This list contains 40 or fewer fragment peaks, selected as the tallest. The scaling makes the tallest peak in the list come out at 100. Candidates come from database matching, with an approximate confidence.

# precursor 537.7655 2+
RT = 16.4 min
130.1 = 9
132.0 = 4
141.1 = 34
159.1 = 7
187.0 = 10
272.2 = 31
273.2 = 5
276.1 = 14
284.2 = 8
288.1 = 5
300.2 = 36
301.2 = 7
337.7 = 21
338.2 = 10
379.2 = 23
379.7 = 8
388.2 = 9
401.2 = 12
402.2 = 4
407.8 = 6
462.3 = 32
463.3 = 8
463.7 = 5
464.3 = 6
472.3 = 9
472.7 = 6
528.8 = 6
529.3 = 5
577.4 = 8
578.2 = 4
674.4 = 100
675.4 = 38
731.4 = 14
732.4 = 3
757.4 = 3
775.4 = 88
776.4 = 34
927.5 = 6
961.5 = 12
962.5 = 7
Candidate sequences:
* IWTPDGETR: secure
Modifications: none
Monoisotopic mass: 1073.5142 Da
Error: +2.1 ppm
Bonds covered: 6 of 8
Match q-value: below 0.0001
From protein: Blue (Type 1) copper domain protein (Nmar_1102, A9A4M0)
Protein's organism: Nitrosopumilus maritimus
Peak annotations: 674.4 is y6 | 775.4 is y7 | 675.4 is y6 M+1 | 300.2 is b2 | 776.4 is y7 M+1 | 462.3 is y4 | 272.2 is a2 | 379.2 is y7-H2O++ | 337.7 is y6++ | 276.1 is y2 | 401.2 is b3 | 961.5 is y8 | 472.3 is y8-H2O++ | 388.2 is y3-NH3 or y7++ | 463.3 is y4 M+1 | 577.4 is y5 | 962.5 is y8 M+1 | 159.1 is immonium W | 528.8 is parent-H2O++ | 578.2 is y5 M+1 | 402.2 is b3 M+1 | 757.4 is y7-H2O

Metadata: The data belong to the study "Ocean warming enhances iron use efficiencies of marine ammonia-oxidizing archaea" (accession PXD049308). Biological source: Nitrosopumilus maritimus SCM1. Recorded for this sample: strain: SCM1; material: whole cells; medium: trace metal clean medium with 1 mM ammonia. Enzyme used for proteolysis: trypsin. Mass spectrometer: Orbitrap Fusion. Fragment tolerance: 0.5 m/z.